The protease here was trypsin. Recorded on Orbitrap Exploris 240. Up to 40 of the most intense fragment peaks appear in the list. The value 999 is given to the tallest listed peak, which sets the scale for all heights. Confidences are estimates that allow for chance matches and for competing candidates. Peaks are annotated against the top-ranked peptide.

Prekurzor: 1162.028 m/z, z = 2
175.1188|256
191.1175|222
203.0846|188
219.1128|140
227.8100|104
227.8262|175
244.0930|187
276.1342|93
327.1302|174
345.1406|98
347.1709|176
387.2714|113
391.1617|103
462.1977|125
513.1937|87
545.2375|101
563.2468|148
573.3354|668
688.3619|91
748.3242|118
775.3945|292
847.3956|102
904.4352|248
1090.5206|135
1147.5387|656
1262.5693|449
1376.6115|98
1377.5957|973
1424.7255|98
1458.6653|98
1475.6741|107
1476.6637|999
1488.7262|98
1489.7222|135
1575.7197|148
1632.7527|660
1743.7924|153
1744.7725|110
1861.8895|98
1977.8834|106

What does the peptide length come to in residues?
Residue count: 21.

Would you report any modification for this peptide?
Yes, report deamidation on N11.

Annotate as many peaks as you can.
175.1188 -> y1, 191.1175 -> a2, 219.1128 -> b2, 244.0930 -> int QD, 276.1342 -> int FQ, 327.1302 -> int QDT-H2O, 345.1406 -> int QDT, 347.1709 -> b3, 387.2714 -> y3, 391.1617 -> int FQD, 462.1977 -> b4, 545.2375 -> b5-H2O, 563.2468 -> b5, 573.3354 -> y5, 688.3619 -> y6, 748.3242 -> b7, 775.3945 -> y7, 847.3956 -> b8, 904.4352 -> y8, 1090.5206 -> y9, 1147.5387 -> y10, 1262.5693 -> y11, 1377.5957 -> y12, 1476.6637 -> y13, 1575.7197 -> y14, 1632.7527 -> y15, 1743.7924 -> y16-NH3

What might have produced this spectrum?
AFQDTQGVVDN(deam)GWESDGELVR
Certainty: 0.99

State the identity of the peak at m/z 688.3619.
m/z 688.3619 corresponds to y6, i.e. the last 6 residues (DGELVR), charge 1+.

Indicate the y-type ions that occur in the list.
y1, y3, y5, y6, y7, y8, y9, y10, y11, y12, y13, y14 and y15.

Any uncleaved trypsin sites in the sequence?
The peptide contains none.

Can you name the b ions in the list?
b2, b3, b4, b5, b7 and b8.